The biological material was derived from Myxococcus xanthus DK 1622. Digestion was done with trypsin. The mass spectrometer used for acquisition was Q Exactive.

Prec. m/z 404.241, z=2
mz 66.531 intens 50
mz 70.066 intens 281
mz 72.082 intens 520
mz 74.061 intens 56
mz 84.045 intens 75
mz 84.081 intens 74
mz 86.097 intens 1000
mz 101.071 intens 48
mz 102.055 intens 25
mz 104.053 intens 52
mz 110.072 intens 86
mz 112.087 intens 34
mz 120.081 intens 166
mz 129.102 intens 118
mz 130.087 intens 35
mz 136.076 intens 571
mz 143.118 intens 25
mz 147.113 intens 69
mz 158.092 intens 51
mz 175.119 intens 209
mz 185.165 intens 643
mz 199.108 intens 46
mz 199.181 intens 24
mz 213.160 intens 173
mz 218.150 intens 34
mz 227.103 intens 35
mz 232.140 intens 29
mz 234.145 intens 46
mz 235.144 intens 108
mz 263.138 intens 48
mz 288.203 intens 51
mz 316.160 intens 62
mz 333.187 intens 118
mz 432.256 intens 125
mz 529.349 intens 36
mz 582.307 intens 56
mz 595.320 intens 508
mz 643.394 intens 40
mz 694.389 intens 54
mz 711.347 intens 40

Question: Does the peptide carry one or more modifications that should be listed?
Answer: None to report.

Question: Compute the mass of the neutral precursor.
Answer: With 1.00728 as the proton mass, (m/z − 1.00728) × 2 = 806.467 Da.

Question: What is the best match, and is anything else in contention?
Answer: LVYVTGR
Confidence in the match: 99%

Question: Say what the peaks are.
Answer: 72.082 is imm. V, 74.061 is imm. T, 86.097 is imm. L/I, 112.087 is imm. R-NH3, 136.076 is imm. Y, 158.092 is y1-NH3, 175.119 is y1, 185.165 is a2, 213.160 is b2, 232.140 is y2, 235.144 is internal VY-CO, 263.138 is internal VY, 316.160 is y3-NH3, 333.187 is y3, 432.256 is y4, 595.320 is y5, 694.389 is y6